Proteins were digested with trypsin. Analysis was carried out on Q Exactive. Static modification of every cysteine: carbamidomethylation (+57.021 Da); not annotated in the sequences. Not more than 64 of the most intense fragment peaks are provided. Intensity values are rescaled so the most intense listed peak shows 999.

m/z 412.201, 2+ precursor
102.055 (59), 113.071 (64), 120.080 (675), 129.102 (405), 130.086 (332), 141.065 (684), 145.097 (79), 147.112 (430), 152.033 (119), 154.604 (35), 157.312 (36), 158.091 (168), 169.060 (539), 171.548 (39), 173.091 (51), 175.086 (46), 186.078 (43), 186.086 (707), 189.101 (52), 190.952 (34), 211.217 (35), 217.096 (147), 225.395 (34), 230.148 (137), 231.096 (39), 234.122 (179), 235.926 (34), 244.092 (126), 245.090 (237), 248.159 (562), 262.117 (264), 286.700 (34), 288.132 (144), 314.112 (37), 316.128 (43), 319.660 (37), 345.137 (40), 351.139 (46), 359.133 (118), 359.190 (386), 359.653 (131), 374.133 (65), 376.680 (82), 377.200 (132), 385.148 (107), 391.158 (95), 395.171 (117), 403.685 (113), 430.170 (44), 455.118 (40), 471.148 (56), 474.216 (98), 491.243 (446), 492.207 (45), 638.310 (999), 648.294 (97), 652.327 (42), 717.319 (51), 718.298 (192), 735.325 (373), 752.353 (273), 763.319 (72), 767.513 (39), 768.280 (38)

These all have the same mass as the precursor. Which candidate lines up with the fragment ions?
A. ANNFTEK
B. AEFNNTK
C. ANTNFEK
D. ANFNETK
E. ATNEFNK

Choose D, ANFNETK. Per candidate, the matched b and y ions number 7 for A, 4 for B, 6 for C, 9 for D and 4 for E.

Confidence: high
Identified fragments: y5 at 638.31, b2 at 186.09, immonium F at 120.08, y2 at 248.16, b2-NH3 at 169.06, y4 at 491.24, y1 at 147.11, y1-H2O at 129.10, y3-H2O at 359.19, y6-NH3 at 735.33, y1-NH3 at 130.09, y6 at 752.35, int NF at 262.12, int NF-CO at 234.12, a2 at 158.09, y2-H2O at 230.15, y3 at 377.20, int NE at 244.09, prec-NH3++ at 403.69, y4-NH3 at 474.22, int FNE at 391.16, y6++ at 376.68, immonium E at 102.06, int FNET at 492.21, b4-NH3 at 430.17, b3-NH3 at 316.13, int NET at 345.14, int ET at 231.10, y5++ at 319.66